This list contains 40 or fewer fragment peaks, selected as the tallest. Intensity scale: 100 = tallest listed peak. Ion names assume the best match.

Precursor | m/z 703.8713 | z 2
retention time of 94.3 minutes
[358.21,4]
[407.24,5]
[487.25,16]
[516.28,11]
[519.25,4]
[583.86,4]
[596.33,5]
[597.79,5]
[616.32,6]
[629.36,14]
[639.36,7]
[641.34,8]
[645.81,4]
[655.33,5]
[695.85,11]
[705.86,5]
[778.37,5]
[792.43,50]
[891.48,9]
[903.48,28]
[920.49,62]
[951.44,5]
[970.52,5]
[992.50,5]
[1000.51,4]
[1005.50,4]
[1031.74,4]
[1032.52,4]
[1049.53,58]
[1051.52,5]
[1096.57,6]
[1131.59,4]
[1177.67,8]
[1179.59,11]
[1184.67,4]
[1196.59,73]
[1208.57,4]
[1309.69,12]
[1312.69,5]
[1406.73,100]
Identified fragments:
516.28	y4
629.36	y5
792.43	y6
920.49	y7
1049.53	y8
1196.59	y9
1309.69	y10
358.21	b3
487.25	b4
778.37	b6
1005.50	b8
903.48	y7-17
1032.52	y8-17
1179.59	y9-17
1406.73	precursor
519.25	internal QYIN
Best hit: PLFEQYINNLR
Estimated confidence: 99%
Modifications: none | Chemical formula: C65H99N17O18 | Calculated monoisotopic mass: 1405.7354 Da | Bonds covered: 8 of 10 | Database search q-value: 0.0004 | Observed mass: 1405.728 Da | Order not shown by the fragments: N9-R11

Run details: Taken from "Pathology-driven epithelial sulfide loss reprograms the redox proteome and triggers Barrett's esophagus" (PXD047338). Species of origin: Homo sapiens. Experimental condition: material: esophageal biopsy. Enzyme used for proteolysis: trypsin. Instrument = timsTOF Pro 2.